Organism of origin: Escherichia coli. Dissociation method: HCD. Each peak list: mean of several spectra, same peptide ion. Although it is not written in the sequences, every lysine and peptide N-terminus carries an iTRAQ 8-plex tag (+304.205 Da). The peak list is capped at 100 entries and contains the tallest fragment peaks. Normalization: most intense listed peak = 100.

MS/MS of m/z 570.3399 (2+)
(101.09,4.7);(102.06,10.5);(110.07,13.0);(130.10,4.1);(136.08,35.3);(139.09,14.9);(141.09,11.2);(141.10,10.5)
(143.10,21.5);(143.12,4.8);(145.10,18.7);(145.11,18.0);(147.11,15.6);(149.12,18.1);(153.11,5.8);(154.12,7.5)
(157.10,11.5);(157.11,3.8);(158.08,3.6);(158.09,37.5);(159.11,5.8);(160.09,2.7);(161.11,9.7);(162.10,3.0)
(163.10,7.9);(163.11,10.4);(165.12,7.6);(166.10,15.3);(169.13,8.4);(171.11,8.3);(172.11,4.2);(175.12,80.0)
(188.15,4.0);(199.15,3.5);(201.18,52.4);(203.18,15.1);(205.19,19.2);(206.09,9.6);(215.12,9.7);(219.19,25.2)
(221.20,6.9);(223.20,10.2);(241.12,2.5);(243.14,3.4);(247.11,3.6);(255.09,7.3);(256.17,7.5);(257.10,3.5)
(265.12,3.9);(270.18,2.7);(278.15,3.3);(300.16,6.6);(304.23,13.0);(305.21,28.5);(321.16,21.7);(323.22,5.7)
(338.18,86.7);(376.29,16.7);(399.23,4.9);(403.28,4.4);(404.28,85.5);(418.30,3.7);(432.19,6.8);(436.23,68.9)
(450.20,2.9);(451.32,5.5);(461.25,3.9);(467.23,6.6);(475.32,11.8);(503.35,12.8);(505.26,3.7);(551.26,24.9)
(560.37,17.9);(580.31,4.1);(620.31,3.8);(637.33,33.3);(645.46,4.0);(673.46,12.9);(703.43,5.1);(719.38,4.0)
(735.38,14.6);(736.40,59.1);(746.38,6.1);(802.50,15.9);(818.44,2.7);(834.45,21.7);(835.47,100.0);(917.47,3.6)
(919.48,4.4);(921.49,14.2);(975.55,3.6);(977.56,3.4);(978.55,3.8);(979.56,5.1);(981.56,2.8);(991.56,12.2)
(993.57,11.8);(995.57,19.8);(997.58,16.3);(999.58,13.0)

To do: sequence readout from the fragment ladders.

At charge 2+, a precursor m/z of 570.3399 gives a neutral mass of 1138.665 Da.

The y ladder begins at 19.018 (water plus a proton) and is read from the C-terminus:
y1 175.12: +156.10 = R
y2 338.18: +163.06 = Y
y3 467.23: +129.05 = E
y4 580.31: +113.08 = L/I
y5 637.33: +57.02 = G
y6 736.40: +99.07 = V
Remaining mass between the last y ion and MH+: 403.27 = V with the terminal +304.21

b series, read from the N-terminus, starting from a proton (1.007):
b1 404.28: +403.27 = V with the terminal +304.21
b2 503.35: +99.07 = V
b3 560.37: +57.02 = G
b4 673.46: +113.09 = L/I
b5 802.50: +129.04 = E
MH+ less water exceeds the last b ion by 319.16, corresponding to maybe R + Y; order not shown

VVGLEYR is the matched peptide, and its calculated mass is 1138.665 Da. These steps cannot tell L from I.

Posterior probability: 0.99
Peaks accounted for: 102.06 = imm. E, 136.08 = imm. Y, 157.11 = y1-H2O, 158.09 = y1-NH3, 175.12 = y1, 270.18 = internal-VGL, 300.16 = internal-GLE, 305.21 = cleaved tag, 321.16 = y2-NH3, 338.18 = y2, 376.29 = a1, 399.23 = internal-VGLE, 404.28 = b1, 450.20 = y3-NH3, 467.23 = y3, 503.35 = b2, 560.37 = b3, 580.31 = y4, 620.31 = y5-NH3, 637.33 = y5, 645.46 = a4, 673.46 = b4, 719.38 = y6-NH3, 736.40 = y6, 802.50 = b5